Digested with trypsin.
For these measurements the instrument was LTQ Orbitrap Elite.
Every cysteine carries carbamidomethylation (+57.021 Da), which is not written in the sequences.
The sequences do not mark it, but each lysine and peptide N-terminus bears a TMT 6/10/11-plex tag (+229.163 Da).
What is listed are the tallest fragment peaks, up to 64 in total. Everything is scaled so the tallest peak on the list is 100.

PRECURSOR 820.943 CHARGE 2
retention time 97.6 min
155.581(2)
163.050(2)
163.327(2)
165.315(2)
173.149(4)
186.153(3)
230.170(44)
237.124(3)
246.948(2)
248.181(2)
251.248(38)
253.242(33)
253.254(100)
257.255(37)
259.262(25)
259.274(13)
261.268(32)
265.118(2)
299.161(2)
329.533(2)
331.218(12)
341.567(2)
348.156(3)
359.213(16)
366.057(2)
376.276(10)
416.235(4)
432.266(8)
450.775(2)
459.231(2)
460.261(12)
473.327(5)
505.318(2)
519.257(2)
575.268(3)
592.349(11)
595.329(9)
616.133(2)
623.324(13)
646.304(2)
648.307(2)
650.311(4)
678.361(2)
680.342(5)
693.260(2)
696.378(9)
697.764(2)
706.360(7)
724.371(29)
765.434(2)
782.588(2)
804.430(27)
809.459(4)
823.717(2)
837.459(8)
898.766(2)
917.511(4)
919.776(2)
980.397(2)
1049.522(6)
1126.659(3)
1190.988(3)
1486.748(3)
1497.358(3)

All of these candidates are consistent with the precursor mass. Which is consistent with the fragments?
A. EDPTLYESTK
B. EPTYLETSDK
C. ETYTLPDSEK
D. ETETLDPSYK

ETYTLPDSEK (C).

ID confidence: 0.99
Interpreted peaks: {"230.170": "whole tag", "331.218": "a1", "359.213": "b1", "376.276": "y1", "432.266": "a2", "460.261": "b2", "505.318": "y2", "592.349": "y3", "595.329": "a3", "623.324": "b3", "696.378": "a4", "706.360": "b4-H2O", "724.371": "b4", "804.430": "y5", "809.459": "a5", "837.459": "b5", "917.511": "y6"}